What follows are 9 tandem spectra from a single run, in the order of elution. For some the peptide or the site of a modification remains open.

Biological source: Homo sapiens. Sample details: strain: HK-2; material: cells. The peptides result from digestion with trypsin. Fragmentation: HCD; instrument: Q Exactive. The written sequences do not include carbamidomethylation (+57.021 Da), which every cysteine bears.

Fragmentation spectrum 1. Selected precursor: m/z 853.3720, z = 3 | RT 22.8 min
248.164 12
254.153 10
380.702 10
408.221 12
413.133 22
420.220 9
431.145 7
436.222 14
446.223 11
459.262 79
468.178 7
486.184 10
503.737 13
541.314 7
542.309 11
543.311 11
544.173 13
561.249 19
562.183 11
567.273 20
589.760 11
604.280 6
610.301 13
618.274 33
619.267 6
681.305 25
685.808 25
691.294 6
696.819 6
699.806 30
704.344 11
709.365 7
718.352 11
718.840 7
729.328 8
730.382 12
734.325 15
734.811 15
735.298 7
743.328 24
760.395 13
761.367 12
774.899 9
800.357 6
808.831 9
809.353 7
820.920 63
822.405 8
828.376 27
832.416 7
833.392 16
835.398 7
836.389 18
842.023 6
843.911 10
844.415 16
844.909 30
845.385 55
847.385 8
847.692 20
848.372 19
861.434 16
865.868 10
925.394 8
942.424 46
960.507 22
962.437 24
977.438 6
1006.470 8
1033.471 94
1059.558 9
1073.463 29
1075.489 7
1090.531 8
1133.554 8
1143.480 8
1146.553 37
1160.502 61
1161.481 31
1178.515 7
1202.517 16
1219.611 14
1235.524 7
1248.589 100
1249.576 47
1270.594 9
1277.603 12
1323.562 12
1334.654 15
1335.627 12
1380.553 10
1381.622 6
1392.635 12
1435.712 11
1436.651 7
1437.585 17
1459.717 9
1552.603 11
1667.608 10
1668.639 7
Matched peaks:
  436.222 y4
  567.273 y5
  681.305 y6
  828.376 y7
  942.424 y8
  1073.463 y9
  1160.502 y10
  1323.562 y11
  1437.585 y13
  1202.517 y22^2
  760.395 b8
  380.702 b8^2
  446.223 b9^2
  1006.470 b10
  503.737 b10^2
  561.249 b11^2
  1178.515 b12
  589.760 b12^2
  1235.524 b13
  618.274 b13^2
  699.806 b14^2
  743.328 b15^2
  808.831 b16^2
  865.868 b17^2
  925.394 y8-17
  1143.480 y10-17
  1161.481 b12-17
  691.294 b14-17^2
  734.325 b15-18^2
  734.811 b15-17^2
  847.692 precursor-17^3
Leading candidate: GPPSR[Methyl]GGHMDDGGYSMNFNMSSSR
Confidence: moderate
Runners-up: none
Observed mass: 2557.094 Da

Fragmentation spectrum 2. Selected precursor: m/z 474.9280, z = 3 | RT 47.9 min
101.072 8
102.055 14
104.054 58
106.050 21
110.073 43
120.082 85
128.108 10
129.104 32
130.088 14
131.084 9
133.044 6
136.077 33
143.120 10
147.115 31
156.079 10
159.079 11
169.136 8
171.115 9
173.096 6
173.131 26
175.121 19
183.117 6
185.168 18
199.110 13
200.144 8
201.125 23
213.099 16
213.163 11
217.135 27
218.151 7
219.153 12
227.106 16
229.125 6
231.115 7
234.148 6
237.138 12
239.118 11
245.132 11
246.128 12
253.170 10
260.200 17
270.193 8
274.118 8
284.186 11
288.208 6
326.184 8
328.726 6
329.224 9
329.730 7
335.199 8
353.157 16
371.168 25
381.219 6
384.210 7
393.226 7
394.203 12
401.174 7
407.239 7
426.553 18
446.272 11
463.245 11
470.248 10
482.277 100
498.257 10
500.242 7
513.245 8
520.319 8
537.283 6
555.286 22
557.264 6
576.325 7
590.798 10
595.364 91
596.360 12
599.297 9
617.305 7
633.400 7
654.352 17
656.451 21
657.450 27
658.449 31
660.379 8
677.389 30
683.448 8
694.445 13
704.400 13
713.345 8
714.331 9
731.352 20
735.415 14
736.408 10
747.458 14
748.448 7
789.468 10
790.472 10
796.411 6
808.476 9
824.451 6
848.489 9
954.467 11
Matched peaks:
  147.115 y1
  234.148 y2
  335.199 y3
  498.257 y4
  555.286 y5
  654.352 y6
  824.451 y8
  576.325 y11^2
  401.174 b4
  500.242 b5
  599.297 b6
  130.088 y1-17
  537.283 y5-18
  129.104 a2
  102.055 imm E
  136.077 imm Y
Leading candidate: VGDEVVGIVGYTSK
Confidence: strong
Runners-up: none
Modifications: none
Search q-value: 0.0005
Observed mass: 1421.762 Da
Residues whose order the peaks leave open: V1-D3, G7-I8

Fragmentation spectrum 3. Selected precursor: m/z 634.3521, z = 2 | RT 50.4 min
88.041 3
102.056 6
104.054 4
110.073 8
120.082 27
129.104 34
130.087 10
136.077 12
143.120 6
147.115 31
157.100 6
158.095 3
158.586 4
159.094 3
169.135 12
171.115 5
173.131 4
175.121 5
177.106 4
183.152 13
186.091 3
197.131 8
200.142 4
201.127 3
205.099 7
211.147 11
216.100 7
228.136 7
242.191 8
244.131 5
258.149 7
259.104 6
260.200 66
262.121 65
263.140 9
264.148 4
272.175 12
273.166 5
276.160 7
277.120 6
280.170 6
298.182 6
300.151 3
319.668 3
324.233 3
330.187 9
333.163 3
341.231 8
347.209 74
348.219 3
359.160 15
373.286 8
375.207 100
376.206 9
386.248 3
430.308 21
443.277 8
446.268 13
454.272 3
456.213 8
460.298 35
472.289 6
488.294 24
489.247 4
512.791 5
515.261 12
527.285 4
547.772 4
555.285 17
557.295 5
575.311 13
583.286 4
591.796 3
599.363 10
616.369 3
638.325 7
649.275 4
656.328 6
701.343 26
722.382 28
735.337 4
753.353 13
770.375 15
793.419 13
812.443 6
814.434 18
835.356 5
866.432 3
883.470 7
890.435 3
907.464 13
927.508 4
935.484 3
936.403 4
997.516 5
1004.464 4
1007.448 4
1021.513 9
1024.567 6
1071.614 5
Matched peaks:
  175.121 y1
  272.175 y2
  515.261 y5
  701.343 y6
  814.434 y7
  927.508 y8
  1024.567 y9
  512.791 y9^2
  157.100 b2
  244.131 b3
  454.272 b5
  158.095 y1-17
  129.104 a2
  102.056 imm E
  159.094 imm W
Leading candidate: VGSPIIWGGEPR
Confidence: strong
Runners-up: none
Modifications: none
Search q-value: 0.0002
Observed mass: 1266.690 Da
Residues whose order the peaks leave open: V1-G2, G8-E10

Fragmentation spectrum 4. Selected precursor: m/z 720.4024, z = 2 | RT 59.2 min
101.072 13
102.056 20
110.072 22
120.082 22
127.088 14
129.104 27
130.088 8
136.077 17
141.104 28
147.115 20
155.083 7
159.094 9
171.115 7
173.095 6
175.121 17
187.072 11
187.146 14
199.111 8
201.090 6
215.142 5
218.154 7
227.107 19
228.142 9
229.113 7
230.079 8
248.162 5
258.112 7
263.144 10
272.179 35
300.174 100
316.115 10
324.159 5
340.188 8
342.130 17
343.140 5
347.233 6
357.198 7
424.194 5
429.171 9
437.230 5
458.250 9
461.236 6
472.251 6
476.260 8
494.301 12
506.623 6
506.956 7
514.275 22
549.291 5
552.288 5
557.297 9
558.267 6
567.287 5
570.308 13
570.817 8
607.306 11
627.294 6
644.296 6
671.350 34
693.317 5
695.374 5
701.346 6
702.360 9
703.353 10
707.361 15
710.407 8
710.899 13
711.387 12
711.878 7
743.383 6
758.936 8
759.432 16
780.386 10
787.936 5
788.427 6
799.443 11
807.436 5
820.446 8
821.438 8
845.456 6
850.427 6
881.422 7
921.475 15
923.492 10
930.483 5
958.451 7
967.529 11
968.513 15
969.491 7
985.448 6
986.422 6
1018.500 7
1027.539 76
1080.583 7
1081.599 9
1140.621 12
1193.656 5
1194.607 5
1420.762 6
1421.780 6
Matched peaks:
  147.115 y1
  248.162 y2
  671.350 y5
  799.443 y6
  930.483 y7
  1027.539 y8
  514.275 y8^2
  1140.621 y9
  570.817 y9^2
  300.174 b2
  129.104 y1-18
  130.088 y1-17
  272.179 a2
  711.387 precursor-18^2
  711.878 precursor-17^2
  357.198 internal-PMK
  424.194 internal-PYY
  552.288 internal-KPYY
  780.386 internal-PMKPYY
  136.077 imm Y
  159.094 imm W
Leading candidate: IWIPMKPYYTK
Confidence: very strong
Runners-up: none
Modifications: none
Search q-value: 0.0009
Observed mass: 1438.790 Da
Residues whose order the peaks leave open: I1-W2, P7-Y9

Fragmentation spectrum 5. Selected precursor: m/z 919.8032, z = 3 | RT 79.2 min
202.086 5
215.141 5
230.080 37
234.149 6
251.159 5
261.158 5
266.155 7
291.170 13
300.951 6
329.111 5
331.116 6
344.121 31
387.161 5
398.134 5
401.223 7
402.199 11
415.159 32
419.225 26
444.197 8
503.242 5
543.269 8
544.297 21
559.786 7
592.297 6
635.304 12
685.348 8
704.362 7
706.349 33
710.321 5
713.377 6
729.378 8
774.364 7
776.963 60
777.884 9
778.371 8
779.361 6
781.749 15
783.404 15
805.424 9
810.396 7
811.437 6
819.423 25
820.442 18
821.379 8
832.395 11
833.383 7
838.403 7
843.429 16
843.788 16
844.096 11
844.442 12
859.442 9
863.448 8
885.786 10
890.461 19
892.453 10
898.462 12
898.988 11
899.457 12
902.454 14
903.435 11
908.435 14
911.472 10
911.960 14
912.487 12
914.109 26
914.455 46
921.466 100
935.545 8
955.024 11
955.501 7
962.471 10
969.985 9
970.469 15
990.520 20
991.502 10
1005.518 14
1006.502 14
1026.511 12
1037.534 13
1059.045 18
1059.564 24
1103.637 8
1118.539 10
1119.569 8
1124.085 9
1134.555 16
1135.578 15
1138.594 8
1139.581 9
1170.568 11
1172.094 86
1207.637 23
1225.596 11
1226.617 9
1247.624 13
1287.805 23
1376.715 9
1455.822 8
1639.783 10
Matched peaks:
  234.149 y2
  291.170 y3
  419.225 y4
  635.304 y6
  706.349 y7
  819.423 y8
  890.461 y9
  1037.534 y10
  1138.594 y11
  1225.596 y12
  898.462 y17^2
  955.024 y18^2
  990.520 y19^2
  1059.045 y20^2
  1172.094 y22^2
  1207.637 y23^2
  805.424 y23^3
  230.080 b2
  344.121 b3
  415.159 b4
  1118.539 b10
  810.396 b15^2
  969.985 b18^2
  1026.511 b19^2
  402.199 y4-17
  398.134 b4-17
  202.086 a2
  387.161 a4
  914.109 precursor-17^3
Leading candidate: NDNAPEHALRPGFLSTFALATDQGSK
Confidence: very strong
Runners-up: none
Modifications: none
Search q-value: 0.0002
Observed mass: 2756.388 Da
Residues whose order the peaks leave open: N1-D2, P5-E6, P11-L14, T21-D22, S25-K26

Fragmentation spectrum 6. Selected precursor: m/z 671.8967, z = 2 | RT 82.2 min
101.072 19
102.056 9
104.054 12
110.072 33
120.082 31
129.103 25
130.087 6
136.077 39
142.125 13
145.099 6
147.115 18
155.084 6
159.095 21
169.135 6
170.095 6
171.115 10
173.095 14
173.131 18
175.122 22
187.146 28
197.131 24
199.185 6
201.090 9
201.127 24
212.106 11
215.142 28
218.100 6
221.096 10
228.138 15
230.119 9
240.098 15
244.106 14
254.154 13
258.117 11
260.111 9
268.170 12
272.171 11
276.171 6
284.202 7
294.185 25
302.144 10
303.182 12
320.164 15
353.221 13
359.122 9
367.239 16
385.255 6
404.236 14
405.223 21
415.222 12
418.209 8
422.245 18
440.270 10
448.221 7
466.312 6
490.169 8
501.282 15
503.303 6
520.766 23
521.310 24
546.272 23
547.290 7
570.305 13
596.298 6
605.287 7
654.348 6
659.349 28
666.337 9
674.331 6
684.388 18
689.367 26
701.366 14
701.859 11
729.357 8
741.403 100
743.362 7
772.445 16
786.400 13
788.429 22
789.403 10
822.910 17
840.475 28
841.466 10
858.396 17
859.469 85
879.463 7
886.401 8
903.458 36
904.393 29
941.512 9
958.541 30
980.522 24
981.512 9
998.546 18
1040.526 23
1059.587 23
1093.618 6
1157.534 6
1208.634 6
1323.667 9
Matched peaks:
  175.122 y1
  303.182 y3
  418.209 y4
  546.272 y5
  659.349 y6
  772.445 y7
  859.469 y8
  958.541 y9
  1059.587 y10
  171.115 b2
  284.202 b3
  385.255 b4
  841.466 y8-18
  941.512 y9-17
  367.239 b4-18
  466.312 b5-18
  1093.618 b11-18
  101.072 imm Q
Leading candidate: LGLTVSLIQDAGR
Confidence: very strong
Runners-up: none
Modifications: none
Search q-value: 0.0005
Observed mass: 1341.779 Da
Residues whose order the peaks leave open: L1-G2, A11-G12

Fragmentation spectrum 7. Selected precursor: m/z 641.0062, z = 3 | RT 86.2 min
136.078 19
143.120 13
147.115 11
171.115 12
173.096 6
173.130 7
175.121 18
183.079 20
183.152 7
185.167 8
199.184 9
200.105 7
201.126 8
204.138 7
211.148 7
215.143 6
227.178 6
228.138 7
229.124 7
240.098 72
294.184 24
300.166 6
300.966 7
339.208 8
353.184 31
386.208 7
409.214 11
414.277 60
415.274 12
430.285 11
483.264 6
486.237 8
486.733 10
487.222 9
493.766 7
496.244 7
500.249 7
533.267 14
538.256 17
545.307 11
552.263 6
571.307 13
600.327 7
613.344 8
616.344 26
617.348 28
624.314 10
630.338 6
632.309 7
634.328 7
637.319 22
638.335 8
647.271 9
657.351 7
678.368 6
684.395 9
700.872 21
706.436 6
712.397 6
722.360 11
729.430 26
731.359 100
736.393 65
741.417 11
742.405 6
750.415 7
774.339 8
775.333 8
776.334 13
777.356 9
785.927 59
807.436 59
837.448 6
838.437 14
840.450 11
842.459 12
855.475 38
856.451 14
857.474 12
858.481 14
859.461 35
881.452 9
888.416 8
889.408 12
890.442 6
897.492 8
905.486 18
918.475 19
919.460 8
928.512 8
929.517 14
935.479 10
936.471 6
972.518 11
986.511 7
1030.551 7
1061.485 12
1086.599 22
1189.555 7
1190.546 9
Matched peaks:
  147.115 y1
  294.184 y2
  409.214 y3
  538.256 y4
  637.319 y5
  750.415 y6
  807.436 y7
  935.479 y8
  571.307 b5
  684.395 b6
  741.417 b7
  855.475 b8
  986.511 b9
  493.766 b9^2
  918.475 y8-17
  731.359 y13-18^2
  888.416 y16-17^2
  837.448 b8-18
  838.437 b8-17
  634.328 b12-17^2
Leading candidate: KLEAELGNMQGLVEDFK
Confidence: very strong
Runners-up: none
Modifications: none
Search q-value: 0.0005
Observed mass: 1919.997 Da
Residues whose order the peaks leave open: K1-E5

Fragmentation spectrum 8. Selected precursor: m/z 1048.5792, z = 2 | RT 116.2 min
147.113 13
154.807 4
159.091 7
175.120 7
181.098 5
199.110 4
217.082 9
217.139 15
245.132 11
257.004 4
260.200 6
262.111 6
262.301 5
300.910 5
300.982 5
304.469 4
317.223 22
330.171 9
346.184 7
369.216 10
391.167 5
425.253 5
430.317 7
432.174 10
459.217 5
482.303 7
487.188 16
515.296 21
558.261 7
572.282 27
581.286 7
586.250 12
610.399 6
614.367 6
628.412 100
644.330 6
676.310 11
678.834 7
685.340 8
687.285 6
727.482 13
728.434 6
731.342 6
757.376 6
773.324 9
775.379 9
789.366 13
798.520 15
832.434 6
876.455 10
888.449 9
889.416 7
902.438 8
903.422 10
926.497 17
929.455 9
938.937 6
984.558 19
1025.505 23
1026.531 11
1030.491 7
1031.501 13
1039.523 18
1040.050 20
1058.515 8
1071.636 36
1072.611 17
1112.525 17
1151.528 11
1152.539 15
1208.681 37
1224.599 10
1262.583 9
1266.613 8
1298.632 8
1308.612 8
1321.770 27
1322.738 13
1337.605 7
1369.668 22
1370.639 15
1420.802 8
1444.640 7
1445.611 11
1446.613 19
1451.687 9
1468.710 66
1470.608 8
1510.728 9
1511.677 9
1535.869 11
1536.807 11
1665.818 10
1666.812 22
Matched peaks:
  147.113 y1
  260.200 y2
  317.223 y3
  628.412 y6
  727.482 y7
  798.520 y8
  1071.636 y10
  1208.681 y11
  1321.770 y12
  1535.869 y14
  926.497 y17^2
  245.132 b2
  346.184 b3
  676.310 b6
  775.379 b7
  888.449 b8
  1025.505 b9
  1112.525 b10
  1298.632 b11
  1369.668 b12
  685.340 b12^2
  1468.710 b13
  1666.812 b15
  610.399 y6-18
  757.376 b7-18
  1451.687 b13-17
  217.139 a2
  1040.050 precursor-17^2
  181.098 internal-PT-18
  199.110 internal-PT
  369.216 internal-AVPT
  432.174 internal-TSQD
  482.303 internal-PTLGL
  159.091 imm W
Leading candidate: MITSQDVLHSWAVPTLGLK
Confidence: very strong
Runners-up: none
Modifications: none
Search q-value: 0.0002
Observed mass: 2095.144 Da
Residues whose order the peaks leave open: M1-I2, S4-Q5, P14-T15

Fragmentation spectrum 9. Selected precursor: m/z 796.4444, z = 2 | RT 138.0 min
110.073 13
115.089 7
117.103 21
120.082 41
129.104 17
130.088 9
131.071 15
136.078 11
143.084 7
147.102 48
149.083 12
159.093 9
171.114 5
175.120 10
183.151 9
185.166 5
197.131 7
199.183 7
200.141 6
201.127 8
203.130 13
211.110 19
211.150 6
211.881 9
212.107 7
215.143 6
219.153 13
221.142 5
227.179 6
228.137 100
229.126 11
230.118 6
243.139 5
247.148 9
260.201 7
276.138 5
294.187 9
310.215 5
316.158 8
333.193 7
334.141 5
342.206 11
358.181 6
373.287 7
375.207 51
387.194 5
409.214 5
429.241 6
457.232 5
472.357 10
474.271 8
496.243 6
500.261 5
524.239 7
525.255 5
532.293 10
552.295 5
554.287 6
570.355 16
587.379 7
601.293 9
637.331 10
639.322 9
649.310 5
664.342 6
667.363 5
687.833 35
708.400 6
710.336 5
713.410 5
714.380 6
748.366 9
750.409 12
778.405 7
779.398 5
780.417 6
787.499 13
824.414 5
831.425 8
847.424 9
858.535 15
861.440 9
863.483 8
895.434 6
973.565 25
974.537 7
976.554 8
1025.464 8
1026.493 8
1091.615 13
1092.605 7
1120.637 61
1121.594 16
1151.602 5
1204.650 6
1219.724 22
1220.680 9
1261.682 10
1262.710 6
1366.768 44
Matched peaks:
  294.187 y2
  409.214 y3
  524.239 y4
  637.331 y5
  750.409 y6
  863.483 y7
  976.554 y8
  1091.615 y9
  1261.682 y11
  143.084 b2
  230.118 b3
  129.104 y1-18
  130.088 y1-17
  212.107 b3-18
  115.089 a2
  120.082 imm F
Leading candidate: AASTGIDLLLLDDFK
Confidence: strong
Runners-up: none
Modifications: none
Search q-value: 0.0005
Observed mass: 1590.874 Da
Residues whose order the peaks leave open: G5-I6, F14-K15